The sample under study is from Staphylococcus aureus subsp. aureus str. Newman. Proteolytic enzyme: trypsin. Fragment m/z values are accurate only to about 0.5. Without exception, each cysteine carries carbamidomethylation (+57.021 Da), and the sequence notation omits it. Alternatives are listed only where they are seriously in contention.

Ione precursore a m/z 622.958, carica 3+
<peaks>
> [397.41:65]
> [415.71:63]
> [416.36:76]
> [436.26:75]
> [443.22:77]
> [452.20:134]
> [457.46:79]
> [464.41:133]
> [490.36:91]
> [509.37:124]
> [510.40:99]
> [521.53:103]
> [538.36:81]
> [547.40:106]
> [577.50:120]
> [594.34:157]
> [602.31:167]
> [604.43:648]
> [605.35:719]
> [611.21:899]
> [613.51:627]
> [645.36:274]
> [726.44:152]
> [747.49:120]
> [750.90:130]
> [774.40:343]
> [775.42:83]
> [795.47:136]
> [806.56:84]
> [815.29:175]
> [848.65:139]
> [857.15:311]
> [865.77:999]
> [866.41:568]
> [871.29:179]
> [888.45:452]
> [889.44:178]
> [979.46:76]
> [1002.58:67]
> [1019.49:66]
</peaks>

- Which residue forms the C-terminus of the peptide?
  K, that is, lysine.

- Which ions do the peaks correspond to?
  b7-H2O^2+ 415.71; y3 416.36; b8^2+ 490.36; b9^2+ 547.40; a5 604.43; y5 645.36; b12^2+ 726.44; b6 747.49; y12^2+ 750.90; y6 774.40; y6 isotope 775.42; y13-H2O^2+ 806.56; y13^2+ 815.29; b14^2+ 857.15; y14^2+ 865.77; y7 888.45; y7 isotope 889.44; b8 979.46; y8 1019.49

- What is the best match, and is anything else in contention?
  K(+8)TEK(+8)EDTMNENDNFK(+8)
Confidence: 99%